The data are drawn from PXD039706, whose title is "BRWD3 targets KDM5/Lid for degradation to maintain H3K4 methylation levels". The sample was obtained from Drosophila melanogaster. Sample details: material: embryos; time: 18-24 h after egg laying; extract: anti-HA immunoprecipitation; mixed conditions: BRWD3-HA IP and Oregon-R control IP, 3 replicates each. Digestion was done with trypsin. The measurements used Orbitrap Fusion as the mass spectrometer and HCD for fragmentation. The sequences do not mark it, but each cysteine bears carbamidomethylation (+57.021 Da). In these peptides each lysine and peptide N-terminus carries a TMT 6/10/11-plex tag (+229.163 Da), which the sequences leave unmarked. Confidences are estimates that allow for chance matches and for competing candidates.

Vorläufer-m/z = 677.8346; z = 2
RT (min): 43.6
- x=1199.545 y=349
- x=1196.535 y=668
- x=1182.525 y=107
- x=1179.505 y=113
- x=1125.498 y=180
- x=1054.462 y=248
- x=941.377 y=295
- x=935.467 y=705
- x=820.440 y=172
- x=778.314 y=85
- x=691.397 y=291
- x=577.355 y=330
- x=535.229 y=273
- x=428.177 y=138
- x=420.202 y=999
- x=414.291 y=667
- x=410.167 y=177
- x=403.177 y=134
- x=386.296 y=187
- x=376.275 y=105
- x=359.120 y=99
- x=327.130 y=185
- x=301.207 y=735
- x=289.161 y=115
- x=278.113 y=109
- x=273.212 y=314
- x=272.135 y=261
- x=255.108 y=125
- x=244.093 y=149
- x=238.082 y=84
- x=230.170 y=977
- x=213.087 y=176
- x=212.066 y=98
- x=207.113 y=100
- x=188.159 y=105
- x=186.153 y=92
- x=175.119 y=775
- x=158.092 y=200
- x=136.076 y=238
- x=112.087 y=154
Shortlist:
* AIYNEDMNR (confident, 99%)
Modified residues: only the fixed ones
Elemental formula: C54[13C]4H92N15[15N]O19S
Calculated monoisotopic mass: 1353.6550 Da
Intensity explained: 75%
Cleavages seen: 8 of 8
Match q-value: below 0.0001
Protein: Mitochondrial ribosomal protein S21, isoform A (mRpS21, Q8I0J3)
Organism: Drosophila melanogaster
Measured neutral mass: 1353.655 Da
Order not shown by the fragments: none
Peak annotations: 175.119 is y1 | 289.161 is y2 | 420.202 is y3 | 535.229 is y4 | 778.314 is y6 | 941.377 is y7 | 1054.462 is y8 | 301.207 is b1 | 414.291 is b2 | 577.355 is b3 | 691.397 is b4 | 820.440 is b5 | 935.467 is b6 | 158.092 is y1-NH3 | 272.135 is y2-NH3 | 403.177 is y3-NH3 | 273.212 is a1 | 386.296 is a2 | 244.093 is internal NE | 278.113 is internal YN | 359.120 is internal NED | 112.087 is imm R-NH3 | 136.076 is imm Y | 230.170 is cleaved tag